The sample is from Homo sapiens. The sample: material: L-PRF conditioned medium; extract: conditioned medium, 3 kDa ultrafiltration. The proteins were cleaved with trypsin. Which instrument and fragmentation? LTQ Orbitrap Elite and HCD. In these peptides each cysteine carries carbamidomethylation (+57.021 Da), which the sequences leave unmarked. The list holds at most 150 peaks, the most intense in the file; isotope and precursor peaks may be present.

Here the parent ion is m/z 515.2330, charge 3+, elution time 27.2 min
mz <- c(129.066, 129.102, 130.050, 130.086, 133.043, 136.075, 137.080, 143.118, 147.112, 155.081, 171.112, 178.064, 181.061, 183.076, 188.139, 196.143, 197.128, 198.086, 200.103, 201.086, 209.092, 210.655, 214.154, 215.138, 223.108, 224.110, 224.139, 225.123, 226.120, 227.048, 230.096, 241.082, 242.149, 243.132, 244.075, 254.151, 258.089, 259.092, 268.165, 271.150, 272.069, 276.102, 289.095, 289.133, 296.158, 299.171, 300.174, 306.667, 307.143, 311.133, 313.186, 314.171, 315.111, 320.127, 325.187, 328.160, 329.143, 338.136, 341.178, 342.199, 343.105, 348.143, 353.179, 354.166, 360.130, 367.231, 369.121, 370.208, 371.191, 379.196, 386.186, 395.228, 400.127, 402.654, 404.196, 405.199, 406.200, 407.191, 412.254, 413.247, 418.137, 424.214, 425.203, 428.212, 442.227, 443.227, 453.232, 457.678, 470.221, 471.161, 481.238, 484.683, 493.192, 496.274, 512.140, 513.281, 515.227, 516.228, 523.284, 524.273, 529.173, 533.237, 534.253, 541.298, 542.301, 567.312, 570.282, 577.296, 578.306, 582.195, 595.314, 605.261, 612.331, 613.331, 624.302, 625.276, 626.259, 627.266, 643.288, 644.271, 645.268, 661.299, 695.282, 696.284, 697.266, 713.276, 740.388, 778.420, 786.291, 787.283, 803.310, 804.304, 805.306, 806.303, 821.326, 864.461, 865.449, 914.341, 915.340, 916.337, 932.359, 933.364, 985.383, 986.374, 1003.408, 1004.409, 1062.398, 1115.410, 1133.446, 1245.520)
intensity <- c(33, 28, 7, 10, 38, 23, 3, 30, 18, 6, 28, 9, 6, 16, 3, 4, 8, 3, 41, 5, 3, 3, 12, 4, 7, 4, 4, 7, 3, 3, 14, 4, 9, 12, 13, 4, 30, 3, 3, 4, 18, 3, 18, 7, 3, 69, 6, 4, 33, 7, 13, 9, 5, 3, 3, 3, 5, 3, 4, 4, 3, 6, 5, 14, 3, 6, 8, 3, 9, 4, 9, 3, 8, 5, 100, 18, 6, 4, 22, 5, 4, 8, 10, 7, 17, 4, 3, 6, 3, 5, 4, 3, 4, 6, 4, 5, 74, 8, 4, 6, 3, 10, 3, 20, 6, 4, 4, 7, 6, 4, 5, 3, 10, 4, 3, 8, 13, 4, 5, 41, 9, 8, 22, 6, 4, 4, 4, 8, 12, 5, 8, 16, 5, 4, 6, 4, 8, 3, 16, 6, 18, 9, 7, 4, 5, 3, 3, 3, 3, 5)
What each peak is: 147.112: y1 +K, 307.143: y2 +C, 404.196: y3 +P, 533.237: y4 +E, 644.271: y5 +Q[-17.0265], 804.304: y6 +C, 402.654: y6++, 932.359: y7 +Q, 1245.520: y10 +LEA, 171.112: b2 +VA, 299.171: b3 +Q, 412.254: b4 +L, 541.298: b5 +E, 612.331: b6 +A, 740.388: b7 +Q, 129.102: y1-H2O, 130.086: y1-NH3, 289.133: y2-H2O, 386.186: y3-H2O, 515.227: y4-H2O, 626.259: y5-H2O, 786.291: y6-H2O, 914.341: y7-H2O, 915.340: y7-NH3, 457.678: y7-H2O++, 985.383: y8-H2O, 986.374: y8-NH3, 493.192: y8-H2O++, 1115.410: y9-NH3, 395.228: b4-NH3, 523.284: b5-H2O, 524.273: b5-NH3, 143.118: a2, 183.076: internal-EA-H2O, 200.103: internal-AQ, 201.086: internal-EA, 214.154: internal-QL-CO, 215.138: internal-LE-CO, 225.123: internal-LE-H2O, 230.096: internal-PC-CO, 241.082: internal-Q[-17.0265]E, 242.149: internal-QL, 243.132: internal-LE, 244.075: internal-CQ[-17.0265]-CO, 258.089: internal-PC, 272.069: internal-CQ[-17.0265], 289.095: internal-QC, 296.158: internal-LEA-H2O, 311.133: internal-EAQ-H2O, 313.186: internal-AQL, 314.171: internal-LEA, 329.143: internal-EAQ, 338.136: internal-Q[-17.0265]EP, 353.179: internal-QLE-H2O, 360.130: internal-AQC, 371.191: internal-QLE, 400.127: internal-QCQ[-17.0265], 442.227: internal-AQLE, 471.161: internal-AQCQ[-17.0265], 529.173: internal-QCQ[-17.0265]E, 133.043: imm. C(cam), 259.092: internal-PC M+1, 300.174: b3 M+1, 405.199: y3 M+1, 406.200: y3 M+2, 443.227: internal-AQLE M+1, 516.228: y4-H2O M+1, 542.301: b5 M+1, 613.331: b6 M+1, 627.266: y5-H2O M+1, 805.306: y6 M+1, 806.303: y6 M+2, 916.337: y7-NH3 M+1, 933.364: y7 M+1
Possible sequences:
#1 VAQLEAQCQ[-17.0265]EPCK (0.65)
#2 VAQLEAQ[-17.0265]CQEPCK (0.10)
Localization is not certain.